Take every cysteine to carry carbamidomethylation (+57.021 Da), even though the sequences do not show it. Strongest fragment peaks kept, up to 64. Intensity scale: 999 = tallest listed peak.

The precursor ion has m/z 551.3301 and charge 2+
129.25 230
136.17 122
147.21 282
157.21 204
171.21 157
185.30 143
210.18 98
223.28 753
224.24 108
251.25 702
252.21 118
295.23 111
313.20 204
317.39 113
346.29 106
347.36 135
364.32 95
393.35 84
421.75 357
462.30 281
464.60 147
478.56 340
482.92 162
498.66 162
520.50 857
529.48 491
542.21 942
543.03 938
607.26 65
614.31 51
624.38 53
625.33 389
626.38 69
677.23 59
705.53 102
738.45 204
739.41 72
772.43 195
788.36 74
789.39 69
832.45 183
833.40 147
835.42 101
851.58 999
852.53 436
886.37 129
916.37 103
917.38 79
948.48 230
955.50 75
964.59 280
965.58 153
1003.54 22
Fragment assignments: 147.21 is y1 +K, 317.39 is y3 +GI, 624.38 is y6 +LGH, 738.45 is y7 +N, 851.58 is y8 +L, 964.59 is y9 +I, 482.92 is y9^2, 251.25 is b2 +HI, 364.32 is b3 +L, 393.35 is b7^2, 421.75 is b8^2 +G, 955.50 is b9 +I, 129.25 is y1-H2O, 346.29 is b3-H2O, 223.28 is a2, 542.21 is p-H2O^2, 739.41 is y7 M+1, 852.53 is y8 M+1, 965.58 is y9 M+1
Match: HILNLGHGIK (99%)
PTMs: none
Elemental formula: C50H84N16O12
Calculated mass: 1100.6455 Da
Explained intensity: 48%
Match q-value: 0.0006
Measured neutral mass: 1100.646 Da
Residues whose order the peaks leave open: L5-H7

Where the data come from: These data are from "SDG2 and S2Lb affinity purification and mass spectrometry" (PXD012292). Source species: Arabidopsis thaliana. Sample details: material: seedlings; time: 10 days old. The protease here was trypsin. The instrument in this experiment was Orbitrap Fusion. Fragments were measured at unit resolution, so match them within 0.5 m/z.